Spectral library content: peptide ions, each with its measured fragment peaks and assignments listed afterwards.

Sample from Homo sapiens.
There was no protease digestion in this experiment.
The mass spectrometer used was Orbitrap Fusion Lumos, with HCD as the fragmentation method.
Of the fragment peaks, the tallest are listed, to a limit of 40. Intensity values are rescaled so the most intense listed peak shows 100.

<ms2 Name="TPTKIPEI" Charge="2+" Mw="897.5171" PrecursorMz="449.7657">
<masses>118.086 120.081 129.102 132.102 171.113 197.129 199.108 219.134 227.102 230.150 243.134 319.697 327.202 333.694 340.186 342.700 343.234 358.197 370.221 384.219 390.236 399.242 422.276 428.250 440.286 471.281 485.308 523.324 541.334 569.329 599.377 663.420 666.383 681.429 700.424 749.417 764.466 767.431 782.477 797.476</masses>
<heights>11 9 12 43 39 8 35 29 34 14 20 29 16 34 14 8 14 91 12 10 16 100 9 17 40 10 25 25 45 11 8 7 13 29 32 9 8 19 9 10</heights>
<label>"" "" "" "y1" "a2" "" "b2" "" "int. PE" "int. TK" "y2-H2O" "b6 2+" "int. PTK" "" "y3-H2O" "" "int. TKI" "y3" "" "b7 2+" "y7-H2O 2+" "y7 2+" "" "b4" "int. PTKI" "y4" "" "b5-H2O" "b5" "" "y5" "" "int. PTKIPE" "" "y6" "b7-H2O" "" "b7" "" "y7"</label>
</ms2>
Match confidence: very strong

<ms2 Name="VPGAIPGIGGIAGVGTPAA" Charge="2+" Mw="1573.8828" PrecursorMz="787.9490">
<masses>141.102 159.092 169.097 226.119 228.134 229.093 240.064 258.145 267.109 286.114 297.086 315.145 325.186 336.256 339.202 354.107 380.192 393.118 398.202 410.275 411.129 414.213 438.271 495.294 566.328 653.331 671.344 689.352 705.428 722.419 819.471 862.477 880.492 932.554 1003.598 1060.615 1119.616 1159.682 1299.746 1317.755</masses>
<heights>12 8 31 7 7 15 10 100 12 12 17 9 11 12 14 32 16 8 8 10 74 10 17 9 10 7 11 10 7 14 11 12 8 11 10 27 11 11 9 10</heights>
<label>"" "" "" "int. PGA" "int. GIG" "" "" "y3" "" "" "" "" "b4" "" "int. PGAI" "" "" "" "y5-H2O" "a5" "" "" "b5" "int. PGIGGI" "" "" "" "" "b8" "" "b10" "" "" "b11" "b12" "b13" "y14-H2O" "b14" "b16-H2O" "b16"</label>
</ms2>
Match confidence: very strong

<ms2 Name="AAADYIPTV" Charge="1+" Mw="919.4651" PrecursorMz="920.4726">
<masses>120.081 129.102 136.076 143.081 171.113 187.108 199.108 211.144 214.119 219.134 249.160 251.103 258.108 261.123 277.155 279.097 282.180 298.176 306.144 316.186 327.201 329.146 350.134 376.150 392.181 393.177 397.208 421.171 424.219 447.188 463.218 464.213 492.208 499.299 506.259 532.277 534.257 560.273 577.297 605.291</masses>
<heights>15 15 40 18 12 13 43 14 15 30 30 12 28 17 19 17 11 12 11 100 12 73 35 19 11 15 32 62 12 32 25 62 100 18 22 15 35 21 15 15</heights>
<label>"" "" "immonium Y" "b2" "" "" "" "" "b3" "y2" "" "" "int. AAD" "" "" "" "" "y3-H2O" "" "y3" "" "b4" "int. ADY" "" "int. DYI" "" "" "int. AADY" "" "" "int. ADYI" "a5" "b5" "" "" "" "" "" "a6" "b6"</label>
</ms2>
Match confidence: very strong

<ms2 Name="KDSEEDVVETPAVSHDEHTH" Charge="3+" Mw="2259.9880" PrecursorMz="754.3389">
<masses>110.071 127.087 129.102 155.081 156.077 169.097 171.076 226.118 229.118 242.113 244.130 257.124 431.676 556.247 565.255 615.778 638.252 704.272 748.328 748.667 749.857 775.302 795.411 803.340 856.408 862.342 863.335 870.397 884.419 902.411 961.403 974.436 1003.445 1031.455 1053.473 1114.492 1129.500 1132.499 1230.543 1300.589</masses>
<heights>31 35 67 33 68 18 37 23 24 23 22 22 31 22 72 21 23 36 22 69 17 28 18 77 22 65 23 18 19 71 24 19 19 61 17 26 100 57 29 22</heights>
<label>"immonium H" "" "" "" "y1" "int. PA" "" "b2-H2O" "int. VE" "" "b2" "y2" "y7 2+" "y10-H2O 2+" "y10 2+" "y11 2+" "y5" "b6" "precursor-H2O 3+" "precursor-NH3 3+" "" "" "" "b7" "" "y7" "" "" "" "b8" "y8" "" "" "b9" "b19 2+" "b10-H2O" "y10" "b10" "y11" "b12"</label>
</ms2>
Match confidence: very strong